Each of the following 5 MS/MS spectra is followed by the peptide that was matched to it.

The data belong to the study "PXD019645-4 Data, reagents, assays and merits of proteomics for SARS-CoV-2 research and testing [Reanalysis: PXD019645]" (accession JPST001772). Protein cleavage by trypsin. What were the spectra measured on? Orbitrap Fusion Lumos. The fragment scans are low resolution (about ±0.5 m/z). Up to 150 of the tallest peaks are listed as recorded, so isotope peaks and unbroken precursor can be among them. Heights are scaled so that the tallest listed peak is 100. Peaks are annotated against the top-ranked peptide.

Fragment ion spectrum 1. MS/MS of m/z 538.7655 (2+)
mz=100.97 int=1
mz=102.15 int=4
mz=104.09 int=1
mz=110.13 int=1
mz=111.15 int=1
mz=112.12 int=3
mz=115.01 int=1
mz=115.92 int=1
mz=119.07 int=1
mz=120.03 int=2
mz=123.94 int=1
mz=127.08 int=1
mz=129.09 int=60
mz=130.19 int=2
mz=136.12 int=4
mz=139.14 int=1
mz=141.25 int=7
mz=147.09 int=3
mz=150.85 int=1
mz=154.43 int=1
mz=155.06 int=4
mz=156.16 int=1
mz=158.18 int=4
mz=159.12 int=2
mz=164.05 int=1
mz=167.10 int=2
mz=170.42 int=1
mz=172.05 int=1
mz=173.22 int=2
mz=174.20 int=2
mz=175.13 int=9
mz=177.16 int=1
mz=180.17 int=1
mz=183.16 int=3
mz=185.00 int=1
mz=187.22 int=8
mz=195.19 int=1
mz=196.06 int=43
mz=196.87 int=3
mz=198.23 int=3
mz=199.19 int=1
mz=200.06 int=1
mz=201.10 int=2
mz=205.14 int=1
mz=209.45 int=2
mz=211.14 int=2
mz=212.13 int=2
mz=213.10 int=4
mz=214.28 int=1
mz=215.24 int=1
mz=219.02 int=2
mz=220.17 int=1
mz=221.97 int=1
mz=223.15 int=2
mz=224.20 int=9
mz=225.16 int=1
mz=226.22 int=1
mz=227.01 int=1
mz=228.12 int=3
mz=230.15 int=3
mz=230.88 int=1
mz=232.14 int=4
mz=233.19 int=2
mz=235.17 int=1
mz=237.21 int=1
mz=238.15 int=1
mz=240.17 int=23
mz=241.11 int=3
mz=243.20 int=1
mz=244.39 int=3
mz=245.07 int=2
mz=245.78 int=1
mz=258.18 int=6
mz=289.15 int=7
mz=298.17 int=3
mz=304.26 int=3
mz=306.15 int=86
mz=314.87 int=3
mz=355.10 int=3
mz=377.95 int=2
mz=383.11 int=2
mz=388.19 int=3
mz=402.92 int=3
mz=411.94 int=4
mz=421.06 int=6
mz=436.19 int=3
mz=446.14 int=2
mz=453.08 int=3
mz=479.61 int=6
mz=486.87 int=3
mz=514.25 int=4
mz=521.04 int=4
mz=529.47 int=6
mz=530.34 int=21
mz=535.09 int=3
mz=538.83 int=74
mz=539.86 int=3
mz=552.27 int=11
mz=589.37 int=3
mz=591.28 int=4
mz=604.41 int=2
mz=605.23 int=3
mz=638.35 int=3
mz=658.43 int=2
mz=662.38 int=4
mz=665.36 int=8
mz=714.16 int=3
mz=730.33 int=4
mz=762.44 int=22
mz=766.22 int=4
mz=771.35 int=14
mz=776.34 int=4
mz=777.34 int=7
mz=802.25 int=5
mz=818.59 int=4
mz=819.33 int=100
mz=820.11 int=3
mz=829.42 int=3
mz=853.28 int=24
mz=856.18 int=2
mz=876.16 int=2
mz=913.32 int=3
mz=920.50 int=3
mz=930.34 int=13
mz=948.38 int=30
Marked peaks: 175.13 is y1 +R, 306.15 is y2 +M, 552.27 is y4 +MD, 665.36 is y5 +L, 762.44 is y6 +P, 819.33 is y7 +G, 948.38 is y8 +E, 258.18 is b2 +KE, 771.35 is b7, 289.15 is y2-17, 930.34 is y8-18, 240.17 is b2-18, 298.17 is b3-17, 638.35 is b6-18, 230.15 is a2
Suggested sequence: KEGPLMDMR (secure, 99%)
Precursor error: +0.9 ppm
Bonds covered: 7 of 8
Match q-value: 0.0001

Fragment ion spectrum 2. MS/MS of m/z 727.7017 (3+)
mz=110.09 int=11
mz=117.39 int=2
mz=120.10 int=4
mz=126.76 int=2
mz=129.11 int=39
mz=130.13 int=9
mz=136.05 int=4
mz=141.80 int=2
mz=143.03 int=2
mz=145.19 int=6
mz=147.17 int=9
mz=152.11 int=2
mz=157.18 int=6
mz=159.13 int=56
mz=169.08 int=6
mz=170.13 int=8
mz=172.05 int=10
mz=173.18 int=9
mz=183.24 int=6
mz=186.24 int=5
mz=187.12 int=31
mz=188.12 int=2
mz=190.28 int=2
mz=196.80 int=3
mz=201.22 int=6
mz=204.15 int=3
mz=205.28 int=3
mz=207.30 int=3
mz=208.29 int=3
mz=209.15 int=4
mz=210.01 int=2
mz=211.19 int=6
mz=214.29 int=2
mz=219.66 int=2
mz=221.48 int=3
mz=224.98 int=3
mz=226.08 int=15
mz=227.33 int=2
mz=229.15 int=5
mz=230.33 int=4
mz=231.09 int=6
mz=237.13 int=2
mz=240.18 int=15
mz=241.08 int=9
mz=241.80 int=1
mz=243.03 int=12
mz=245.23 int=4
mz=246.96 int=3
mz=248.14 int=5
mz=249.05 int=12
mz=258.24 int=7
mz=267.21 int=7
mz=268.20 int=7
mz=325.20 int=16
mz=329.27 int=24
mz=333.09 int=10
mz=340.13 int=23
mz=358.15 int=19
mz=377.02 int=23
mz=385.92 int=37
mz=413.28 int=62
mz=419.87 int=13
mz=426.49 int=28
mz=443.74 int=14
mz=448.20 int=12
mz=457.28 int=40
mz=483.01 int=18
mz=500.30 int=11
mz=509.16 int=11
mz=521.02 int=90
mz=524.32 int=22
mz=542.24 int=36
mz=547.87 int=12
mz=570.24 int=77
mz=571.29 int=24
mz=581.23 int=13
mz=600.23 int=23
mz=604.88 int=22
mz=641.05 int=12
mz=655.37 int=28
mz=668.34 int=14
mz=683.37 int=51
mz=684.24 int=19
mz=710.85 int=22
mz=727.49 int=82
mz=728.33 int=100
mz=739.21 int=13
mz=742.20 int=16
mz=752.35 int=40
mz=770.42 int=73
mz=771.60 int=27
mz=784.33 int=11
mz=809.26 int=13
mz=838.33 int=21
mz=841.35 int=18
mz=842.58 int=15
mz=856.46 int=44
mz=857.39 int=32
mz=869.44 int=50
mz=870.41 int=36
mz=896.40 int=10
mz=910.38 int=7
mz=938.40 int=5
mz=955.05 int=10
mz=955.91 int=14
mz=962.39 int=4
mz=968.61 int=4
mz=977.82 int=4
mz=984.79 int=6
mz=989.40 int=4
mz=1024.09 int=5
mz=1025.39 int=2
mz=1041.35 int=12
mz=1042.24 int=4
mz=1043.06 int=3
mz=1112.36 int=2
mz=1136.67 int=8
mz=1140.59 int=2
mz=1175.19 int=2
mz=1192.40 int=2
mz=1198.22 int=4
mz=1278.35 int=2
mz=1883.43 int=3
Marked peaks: 147.17 is y1 +K, 413.28 is y3 +HE, 207.30 is y3^2, 856.46 is y7, 600.23 is y11^2, 500.30 is y14^3 +SVN, 984.79 is y18^2, 214.29 is b2 +RG, 329.27 is b3 +D, 457.28 is b4 +Q, 229.15 is b4^2, 683.37 is b6 +LL, 770.42 is b7 +S, 385.92 is b7^2, 869.44 is b8 +V, 521.02 is b10^2 +NG, 258.24 is y2-18, 524.32 is y4-17, 838.33 is y7-18, 938.40 is y8-17, 604.88 is b12-18^2, 186.24 is a2, 129.11 is a1 or y1-18, 570.24 is b5 or b11^2, 110.09 is immonium H, 684.24 is b6+i, 771.60 is b7+i, 870.41 is b8+i
Suggested sequence: RGDQLLSVNGVSVEGEQHEK (secure, 98%)
Precursor error: +0.5 ppm
Bonds covered: 11 of 19
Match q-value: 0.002

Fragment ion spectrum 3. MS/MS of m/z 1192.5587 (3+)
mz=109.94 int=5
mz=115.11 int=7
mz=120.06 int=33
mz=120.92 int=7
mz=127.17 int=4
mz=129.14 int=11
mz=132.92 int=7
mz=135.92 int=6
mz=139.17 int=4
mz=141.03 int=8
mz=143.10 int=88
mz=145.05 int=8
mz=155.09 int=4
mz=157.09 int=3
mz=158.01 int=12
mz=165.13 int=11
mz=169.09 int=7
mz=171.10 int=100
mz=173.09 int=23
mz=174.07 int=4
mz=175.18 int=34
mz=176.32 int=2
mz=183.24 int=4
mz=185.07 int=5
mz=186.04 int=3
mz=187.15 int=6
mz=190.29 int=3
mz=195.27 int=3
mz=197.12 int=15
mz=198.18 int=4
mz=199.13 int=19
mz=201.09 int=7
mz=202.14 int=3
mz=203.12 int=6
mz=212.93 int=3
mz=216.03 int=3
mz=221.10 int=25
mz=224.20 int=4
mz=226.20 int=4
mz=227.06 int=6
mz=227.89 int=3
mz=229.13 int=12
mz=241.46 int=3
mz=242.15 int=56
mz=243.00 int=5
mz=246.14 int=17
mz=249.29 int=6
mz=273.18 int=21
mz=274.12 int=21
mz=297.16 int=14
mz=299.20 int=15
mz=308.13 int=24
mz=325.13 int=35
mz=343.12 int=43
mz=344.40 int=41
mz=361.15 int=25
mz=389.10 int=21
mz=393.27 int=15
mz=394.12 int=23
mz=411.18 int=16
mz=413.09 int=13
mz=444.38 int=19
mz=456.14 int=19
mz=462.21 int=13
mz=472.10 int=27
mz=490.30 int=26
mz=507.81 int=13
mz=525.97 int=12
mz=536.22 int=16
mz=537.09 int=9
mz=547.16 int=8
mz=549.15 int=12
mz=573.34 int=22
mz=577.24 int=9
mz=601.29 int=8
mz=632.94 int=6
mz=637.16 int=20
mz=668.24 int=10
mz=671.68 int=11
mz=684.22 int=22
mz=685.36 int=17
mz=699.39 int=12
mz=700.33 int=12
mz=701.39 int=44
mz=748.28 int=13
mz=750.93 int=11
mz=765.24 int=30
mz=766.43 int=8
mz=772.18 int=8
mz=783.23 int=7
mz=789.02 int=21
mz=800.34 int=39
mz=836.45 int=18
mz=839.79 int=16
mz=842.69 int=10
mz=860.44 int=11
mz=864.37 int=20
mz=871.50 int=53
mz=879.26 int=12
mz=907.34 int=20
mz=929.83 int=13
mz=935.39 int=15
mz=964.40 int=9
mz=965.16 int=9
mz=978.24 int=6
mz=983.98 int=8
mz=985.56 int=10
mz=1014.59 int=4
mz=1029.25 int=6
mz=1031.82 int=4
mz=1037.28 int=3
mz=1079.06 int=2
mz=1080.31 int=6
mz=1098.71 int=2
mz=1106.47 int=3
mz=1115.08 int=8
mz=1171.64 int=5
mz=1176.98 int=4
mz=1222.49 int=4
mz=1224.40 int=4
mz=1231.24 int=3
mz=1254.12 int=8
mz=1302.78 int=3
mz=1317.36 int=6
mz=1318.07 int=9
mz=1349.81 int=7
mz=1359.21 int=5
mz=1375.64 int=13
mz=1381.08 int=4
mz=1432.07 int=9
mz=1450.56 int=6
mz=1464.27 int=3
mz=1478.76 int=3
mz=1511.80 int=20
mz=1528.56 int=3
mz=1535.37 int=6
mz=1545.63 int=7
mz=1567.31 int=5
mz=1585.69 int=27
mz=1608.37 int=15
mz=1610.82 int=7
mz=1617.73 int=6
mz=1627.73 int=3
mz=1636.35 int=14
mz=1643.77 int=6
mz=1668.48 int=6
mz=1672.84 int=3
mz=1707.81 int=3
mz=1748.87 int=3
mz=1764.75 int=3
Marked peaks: 175.18 is y1 +R, 274.12 is y2 +V, 361.15 is y3 +S, 637.16 is y5 +M(+15.99)E, 765.24 is y6 +Q, 864.37 is y7 +V, 935.39 is y8 +A, 1707.81 is y15, 1349.81 is y23^2, 171.10 is b2 +GL, 242.15 is b3 +A, 343.12 is b4 +T, 789.02 is b14^2, 157.09 is y1-18, 158.01 is y1-17, 748.28 is y6-17, 224.20 is b3-18, 325.13 is b4-18, 860.44 is b8-18, 143.10 is a2, 462.21 is a5, 472.10 is b5-18 or y4-18, 490.30 is y4 or b5, 1608.37 is b28^2 or y27-18^2, 120.06 is immonium F, 135.92 is immonium Y, 766.43 is y6+i
Suggested sequence: GLATFC(+57.02)LDKDALRDEYDDLSDLNAVQM(+15.99)ESVR (probable, 90%)
Precursor error: -0.4 ppm
Bonds covered: 13 of 30
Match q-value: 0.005

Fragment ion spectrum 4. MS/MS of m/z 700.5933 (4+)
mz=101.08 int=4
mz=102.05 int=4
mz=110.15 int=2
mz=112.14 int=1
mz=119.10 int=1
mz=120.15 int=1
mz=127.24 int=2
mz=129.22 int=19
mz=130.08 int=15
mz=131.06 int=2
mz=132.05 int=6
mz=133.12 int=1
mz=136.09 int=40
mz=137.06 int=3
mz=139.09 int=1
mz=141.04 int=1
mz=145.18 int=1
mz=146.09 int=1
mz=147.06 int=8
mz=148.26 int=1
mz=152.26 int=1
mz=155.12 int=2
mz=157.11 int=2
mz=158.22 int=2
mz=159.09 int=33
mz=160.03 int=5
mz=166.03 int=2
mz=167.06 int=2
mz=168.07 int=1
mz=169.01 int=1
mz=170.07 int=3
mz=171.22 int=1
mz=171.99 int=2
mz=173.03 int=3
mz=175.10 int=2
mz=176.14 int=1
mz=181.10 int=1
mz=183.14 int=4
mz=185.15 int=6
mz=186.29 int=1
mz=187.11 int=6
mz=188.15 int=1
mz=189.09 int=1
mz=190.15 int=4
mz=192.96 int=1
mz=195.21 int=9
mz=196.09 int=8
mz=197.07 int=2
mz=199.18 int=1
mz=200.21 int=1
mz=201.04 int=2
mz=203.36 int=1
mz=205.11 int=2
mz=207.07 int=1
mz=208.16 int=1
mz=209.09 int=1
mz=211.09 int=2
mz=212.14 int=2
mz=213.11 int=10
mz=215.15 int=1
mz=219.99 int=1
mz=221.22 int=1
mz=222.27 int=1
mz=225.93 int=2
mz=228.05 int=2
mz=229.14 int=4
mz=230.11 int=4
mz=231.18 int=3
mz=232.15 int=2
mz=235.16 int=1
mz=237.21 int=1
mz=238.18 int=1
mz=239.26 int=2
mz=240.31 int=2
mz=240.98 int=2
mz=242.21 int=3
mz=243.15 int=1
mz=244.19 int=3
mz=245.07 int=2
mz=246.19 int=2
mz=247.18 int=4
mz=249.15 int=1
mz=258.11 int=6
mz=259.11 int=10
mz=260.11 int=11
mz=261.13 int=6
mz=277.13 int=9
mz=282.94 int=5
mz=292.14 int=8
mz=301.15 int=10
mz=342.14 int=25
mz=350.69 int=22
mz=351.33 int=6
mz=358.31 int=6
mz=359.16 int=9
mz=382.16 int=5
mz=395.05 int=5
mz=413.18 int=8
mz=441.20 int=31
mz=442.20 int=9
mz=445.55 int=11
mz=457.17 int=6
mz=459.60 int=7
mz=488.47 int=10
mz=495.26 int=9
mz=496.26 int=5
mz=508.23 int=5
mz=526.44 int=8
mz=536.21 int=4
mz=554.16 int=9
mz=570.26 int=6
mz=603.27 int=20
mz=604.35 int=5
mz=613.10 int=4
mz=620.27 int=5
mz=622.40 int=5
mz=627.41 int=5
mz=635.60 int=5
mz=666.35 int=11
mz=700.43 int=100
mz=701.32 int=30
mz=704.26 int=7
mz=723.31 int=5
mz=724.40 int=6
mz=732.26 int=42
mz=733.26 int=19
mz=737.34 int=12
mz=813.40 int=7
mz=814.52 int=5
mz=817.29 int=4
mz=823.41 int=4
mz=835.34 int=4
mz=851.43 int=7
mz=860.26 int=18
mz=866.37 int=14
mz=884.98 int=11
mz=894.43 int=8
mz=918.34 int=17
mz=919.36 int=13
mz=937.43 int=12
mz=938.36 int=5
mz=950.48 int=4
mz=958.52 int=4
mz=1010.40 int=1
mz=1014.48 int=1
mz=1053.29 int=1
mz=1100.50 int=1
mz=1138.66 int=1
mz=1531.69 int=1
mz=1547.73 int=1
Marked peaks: 147.06 is y1 +K, 260.11 is y2 +I, 359.16 is y3 +V, 488.47 is y4 +E, 350.69 is y6^2 +PD, 813.40 is y7 +I, 635.60 is y11^2, 860.26 is y15^2, 187.11 is b3^2 +TDR, 732.26 is b6 +TEE, 918.34 is b7 +W, 459.60 is b7^2, 620.27 is b10^2 +YGT, 958.52 is b15^2, 129.22 is y1-18, 242.21 is y2-18, 457.17 is b4-17, 189.09 is a2, 704.26 is a6, 603.27 is y5 or b5, 136.09 is immonium Y, 159.09 is immonium W, 733.26 is b6+i
Suggested sequence: TDRTEEWYGTQYKQEAIPDEVIK (secure, 99%)
Precursor error: +1.5 ppm
Bonds covered: 13 of 22
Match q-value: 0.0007

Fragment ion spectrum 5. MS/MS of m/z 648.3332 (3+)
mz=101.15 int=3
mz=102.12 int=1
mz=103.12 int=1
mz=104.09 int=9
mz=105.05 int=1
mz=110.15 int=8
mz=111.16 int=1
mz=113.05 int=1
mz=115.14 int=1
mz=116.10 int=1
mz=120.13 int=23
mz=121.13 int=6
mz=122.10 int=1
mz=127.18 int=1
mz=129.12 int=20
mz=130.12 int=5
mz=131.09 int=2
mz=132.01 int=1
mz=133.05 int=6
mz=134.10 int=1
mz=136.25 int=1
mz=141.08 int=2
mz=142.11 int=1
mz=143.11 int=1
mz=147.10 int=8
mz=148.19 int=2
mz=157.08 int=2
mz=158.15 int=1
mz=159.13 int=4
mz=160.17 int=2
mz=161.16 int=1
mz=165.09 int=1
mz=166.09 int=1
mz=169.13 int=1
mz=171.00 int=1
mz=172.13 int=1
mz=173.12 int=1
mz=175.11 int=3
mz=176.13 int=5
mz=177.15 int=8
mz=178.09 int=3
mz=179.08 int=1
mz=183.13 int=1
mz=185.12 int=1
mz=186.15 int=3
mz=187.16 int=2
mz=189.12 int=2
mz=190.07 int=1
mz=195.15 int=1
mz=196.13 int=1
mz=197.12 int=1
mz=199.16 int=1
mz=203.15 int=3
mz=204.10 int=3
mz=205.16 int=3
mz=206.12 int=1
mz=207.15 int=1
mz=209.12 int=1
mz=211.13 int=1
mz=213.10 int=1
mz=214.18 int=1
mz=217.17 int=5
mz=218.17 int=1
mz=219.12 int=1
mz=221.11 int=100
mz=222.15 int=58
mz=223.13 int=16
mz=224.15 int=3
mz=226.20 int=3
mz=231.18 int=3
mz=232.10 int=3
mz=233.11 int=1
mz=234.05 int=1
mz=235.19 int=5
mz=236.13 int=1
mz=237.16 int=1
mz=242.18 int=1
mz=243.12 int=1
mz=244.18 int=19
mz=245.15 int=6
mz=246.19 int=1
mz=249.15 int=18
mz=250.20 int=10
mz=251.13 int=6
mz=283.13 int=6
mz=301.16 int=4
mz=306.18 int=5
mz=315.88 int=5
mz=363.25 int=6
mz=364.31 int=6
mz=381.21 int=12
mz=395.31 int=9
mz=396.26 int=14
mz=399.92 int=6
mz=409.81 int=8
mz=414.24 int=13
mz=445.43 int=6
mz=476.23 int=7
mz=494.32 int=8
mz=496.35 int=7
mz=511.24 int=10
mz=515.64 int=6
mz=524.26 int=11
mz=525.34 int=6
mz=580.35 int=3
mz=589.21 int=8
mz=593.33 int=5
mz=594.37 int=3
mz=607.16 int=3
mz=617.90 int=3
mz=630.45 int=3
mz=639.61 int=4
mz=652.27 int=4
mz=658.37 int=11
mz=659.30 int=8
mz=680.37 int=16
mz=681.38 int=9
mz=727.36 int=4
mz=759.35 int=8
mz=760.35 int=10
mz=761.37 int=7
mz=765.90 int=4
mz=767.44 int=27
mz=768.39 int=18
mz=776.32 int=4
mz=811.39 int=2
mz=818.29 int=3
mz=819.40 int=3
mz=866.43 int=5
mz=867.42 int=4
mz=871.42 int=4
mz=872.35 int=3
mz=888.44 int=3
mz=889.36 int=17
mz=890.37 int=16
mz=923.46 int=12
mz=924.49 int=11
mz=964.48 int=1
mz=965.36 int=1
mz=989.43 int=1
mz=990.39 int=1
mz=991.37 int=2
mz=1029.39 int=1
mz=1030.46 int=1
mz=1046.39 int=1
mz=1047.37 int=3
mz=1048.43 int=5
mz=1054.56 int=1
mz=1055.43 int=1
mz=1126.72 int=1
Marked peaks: 147.10 is y1 +K, 244.18 is y2 +P, 381.21 is y3 +H, 494.32 is y4 +I, 593.33 is y5 +V, 680.37 is y6 +S, 767.44 is y7 +S, 866.43 is y8 +V, 923.46 is y9 +G, 301.16 is b3 +DGK, 414.24 is b4 +L, 511.24 is b5 +P, 658.37 is b6 +F, 818.29 is b7 +C(+57.02), 409.81 is b7^2, 889.36 is b8 +A, 129.12 is y1-18, 283.13 is b3-18, 396.26 is b4-18, 871.42 is b8-18, 104.09 is immonium M, 110.15 is immonium H, 120.13 is immonium F, 681.38 is y6+i
Suggested sequence: DGKLPFC(+57.02)AMGVSSVIHPK (secure, 99%)
Precursor error: -1.4 ppm
Bonds covered: 15 of 17
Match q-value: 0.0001